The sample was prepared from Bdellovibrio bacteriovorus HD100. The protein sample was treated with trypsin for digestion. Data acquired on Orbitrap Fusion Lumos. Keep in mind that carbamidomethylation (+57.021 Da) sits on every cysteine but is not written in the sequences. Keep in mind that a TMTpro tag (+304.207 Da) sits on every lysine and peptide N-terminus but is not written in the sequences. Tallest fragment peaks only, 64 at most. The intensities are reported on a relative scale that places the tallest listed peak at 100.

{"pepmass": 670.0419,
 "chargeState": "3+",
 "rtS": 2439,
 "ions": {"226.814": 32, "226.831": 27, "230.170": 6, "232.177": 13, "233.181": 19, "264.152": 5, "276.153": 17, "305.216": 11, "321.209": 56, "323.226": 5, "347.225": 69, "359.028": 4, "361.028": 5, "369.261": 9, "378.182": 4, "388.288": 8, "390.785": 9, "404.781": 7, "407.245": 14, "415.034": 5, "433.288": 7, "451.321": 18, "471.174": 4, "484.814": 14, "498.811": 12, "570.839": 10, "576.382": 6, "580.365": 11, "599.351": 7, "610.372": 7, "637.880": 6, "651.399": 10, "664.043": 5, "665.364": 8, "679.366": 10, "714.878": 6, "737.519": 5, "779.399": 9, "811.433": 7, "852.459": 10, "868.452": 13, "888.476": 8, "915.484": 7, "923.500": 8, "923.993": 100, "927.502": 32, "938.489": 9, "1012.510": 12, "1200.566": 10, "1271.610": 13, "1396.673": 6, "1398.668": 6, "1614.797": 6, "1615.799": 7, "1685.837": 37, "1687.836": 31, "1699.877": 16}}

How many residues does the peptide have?
11 residues.

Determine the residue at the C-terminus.
K, lysine.

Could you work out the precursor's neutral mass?
Take the m/z, subtract 1.00728, multiply what remains by 3, and you get 2007.104 Da.

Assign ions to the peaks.
whole tag 305.216; b1++ 369.261; b2++ 404.781; b3++ 433.288; y1 451.321; b4++ 498.811; b6++ 570.839; y2 580.365; b7++ 599.351; y3 651.399; precursor-H2O+++ 664.043; b8++ 679.366; b9++ 714.878; b1 737.519; b10++ 779.399; y4 811.433; y5 868.452; y7 1012.510; y9 1200.566; y10 1271.610

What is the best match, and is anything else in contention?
{"KAGMGSGCAEK": "99%"}

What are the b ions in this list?
b1, b2, b3, b4, b6, b7, b8, b9 and b10.

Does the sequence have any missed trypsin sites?
1, namely after K1.

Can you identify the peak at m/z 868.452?
The m/z 868.452 peak is y5, meaning the last 5 residues (GCAEK), charge 1+.

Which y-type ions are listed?
y1, y2, y3, y4, y5, y7, y9 and y10.